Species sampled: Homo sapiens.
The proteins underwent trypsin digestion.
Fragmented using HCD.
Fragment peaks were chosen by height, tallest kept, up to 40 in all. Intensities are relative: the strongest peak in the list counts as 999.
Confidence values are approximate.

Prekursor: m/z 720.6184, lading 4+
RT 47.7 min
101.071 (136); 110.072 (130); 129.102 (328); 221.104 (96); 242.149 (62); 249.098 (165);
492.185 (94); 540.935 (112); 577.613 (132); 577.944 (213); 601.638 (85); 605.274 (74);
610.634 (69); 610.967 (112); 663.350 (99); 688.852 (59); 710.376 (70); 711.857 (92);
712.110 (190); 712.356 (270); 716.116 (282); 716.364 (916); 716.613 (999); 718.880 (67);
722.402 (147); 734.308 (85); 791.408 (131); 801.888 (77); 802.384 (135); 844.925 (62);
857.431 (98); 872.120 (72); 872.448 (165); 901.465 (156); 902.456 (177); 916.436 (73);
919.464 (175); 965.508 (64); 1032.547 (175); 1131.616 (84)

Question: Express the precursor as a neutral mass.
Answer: 2878.444 Da, found by subtracting 1.00728 from the m/z and multiplying the difference by 4.

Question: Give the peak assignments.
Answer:
y5	663.350
y6 +Q	791.408
y7 +Q	919.464
y8 +I	1032.547
y9 +V	1131.616
y13²⁺	844.925
y14²⁺ +L	901.465
y15²⁺ +K	965.508
y17³⁺ +AQ	710.376
y21³⁺	872.120
b13³⁺	540.935
y1-H2O	129.102
b2-NH3	249.098
b4-NH3	492.185
b6-NH3	734.308
b13-H2O²⁺	801.888
b13-NH3²⁺	802.384
a1	101.071
precursor-H2O⁴⁺	716.116
precursor-NH3⁴⁺	716.364
int QL	242.149
Imm-H	110.072
precursor-NH3⁴⁺ 13C	716.613
y21³⁺ 13C	872.448

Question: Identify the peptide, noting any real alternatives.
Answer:
1. QHDQLEAQKLEYHQVIQQMEQKK - high

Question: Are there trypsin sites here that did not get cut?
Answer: Count: 2. Location: after K9 and K22.

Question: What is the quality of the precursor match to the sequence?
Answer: The calculated m/z is 720.6172, so the error is +1.7 ppm.

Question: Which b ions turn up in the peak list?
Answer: b13.